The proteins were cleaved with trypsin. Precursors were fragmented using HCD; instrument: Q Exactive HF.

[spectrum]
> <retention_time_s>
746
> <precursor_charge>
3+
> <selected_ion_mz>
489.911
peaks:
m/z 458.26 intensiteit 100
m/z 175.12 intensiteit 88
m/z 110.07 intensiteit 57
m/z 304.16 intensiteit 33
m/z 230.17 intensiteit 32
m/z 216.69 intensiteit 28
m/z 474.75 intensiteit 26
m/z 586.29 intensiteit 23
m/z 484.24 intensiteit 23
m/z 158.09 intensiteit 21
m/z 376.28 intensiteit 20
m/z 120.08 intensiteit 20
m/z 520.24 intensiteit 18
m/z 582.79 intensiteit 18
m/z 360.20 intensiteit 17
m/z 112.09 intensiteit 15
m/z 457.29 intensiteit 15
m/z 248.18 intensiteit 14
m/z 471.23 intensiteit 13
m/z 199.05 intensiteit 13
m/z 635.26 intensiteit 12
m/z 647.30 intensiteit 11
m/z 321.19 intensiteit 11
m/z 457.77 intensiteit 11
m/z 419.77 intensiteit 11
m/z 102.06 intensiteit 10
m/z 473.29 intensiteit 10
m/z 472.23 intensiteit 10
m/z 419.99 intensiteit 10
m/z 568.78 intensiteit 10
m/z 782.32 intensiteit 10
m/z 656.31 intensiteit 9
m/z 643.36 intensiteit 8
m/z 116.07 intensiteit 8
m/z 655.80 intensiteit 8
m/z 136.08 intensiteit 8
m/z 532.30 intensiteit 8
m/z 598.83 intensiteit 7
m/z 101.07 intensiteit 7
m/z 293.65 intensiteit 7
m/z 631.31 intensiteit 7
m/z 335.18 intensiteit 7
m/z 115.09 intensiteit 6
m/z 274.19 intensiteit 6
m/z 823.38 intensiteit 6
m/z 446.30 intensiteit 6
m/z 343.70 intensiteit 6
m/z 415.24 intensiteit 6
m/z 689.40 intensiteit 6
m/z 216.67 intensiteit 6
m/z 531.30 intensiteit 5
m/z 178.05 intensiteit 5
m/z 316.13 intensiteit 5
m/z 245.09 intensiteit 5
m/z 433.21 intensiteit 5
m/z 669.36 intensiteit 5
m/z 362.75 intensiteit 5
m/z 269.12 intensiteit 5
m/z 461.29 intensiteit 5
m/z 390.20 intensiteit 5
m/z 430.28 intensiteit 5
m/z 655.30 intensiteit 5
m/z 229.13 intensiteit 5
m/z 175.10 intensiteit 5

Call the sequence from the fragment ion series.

Charge 3+ and m/z 489.911 put the neutral mass of the precursor at 1466.711 Da.

y ladder, starting at 19.018 for water plus a proton, read from the C-terminus:
y1 175.12: +156.10 = R
y2 304.16: +129.04 = E
y3 433.21: +129.05 = E
y4 520.24: +87.03 = S
y5 635.26: +115.02 = D
y6 782.32: +147.06 = F
What remains between the final y ion and the whole peptide (MH+)? 685.40 = an unassigned stretch

Combined: [685.40]FDSEER. These steps give only the mass of each gap.

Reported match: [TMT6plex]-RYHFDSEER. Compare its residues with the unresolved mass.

685.40: [TMT6plex]-RYH, 685.386 by calculation
Peptide mass: 1466.711 Da (calculated).

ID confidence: confident
Fragment ions:
| m/z | ion |
|---|---|
| 102.06 | imm(E) |
| 110.07 | imm(H) |
| 112.09 | imm(R-NH3) |
| 120.08 | imm(F) |
| 136.08 | imm(Y) |
| 158.09 | y1-NH3 |
| 175.12 | y1 |
| 230.17 | whole tag |
| 304.16 | y2 |
| 335.18 | b3-NH3^2+ |
| 343.70 | b3^2+ |
| 433.21 | y3 |
| 474.75 | b5^2+ |
| 484.24 | p-NH3^3+ |
| 520.24 | y4 |
| 532.30 | b2-NH3 |
| 582.79 | b7^2+ |
| 635.26 | y5 |
| 647.30 | b8^2+ |
| 669.36 | b3-NH3 |
| 782.32 | y6 |